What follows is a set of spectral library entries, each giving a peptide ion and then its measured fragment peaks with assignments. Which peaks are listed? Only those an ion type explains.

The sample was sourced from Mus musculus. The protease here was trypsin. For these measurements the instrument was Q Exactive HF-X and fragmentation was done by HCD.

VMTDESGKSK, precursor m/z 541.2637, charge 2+
    84.082, 23.0 Imm-K-NH3
    104.053, 6.6 Imm-M
    129.103, 100.0 y1-H2O
    130.086, 5.2 y1-NH3
    147.113, 8.4 y1
    203.122, 69.9 a2
    231.117, 17.6 b2
    234.147, 6.3 y2
    346.127, 4.0 internal-TDE
    426.213, 8.9 y8 2+
    482.726, 7.4 y9-H2O 2+
    491.729, 11.2 y9 2+
    506.291, 6.7 y5
    635.332, 9.3 y6
    750.363, 6.5 y7
    851.412, 38.2 y8
    982.443, 9.3 y9
ID confidence: secure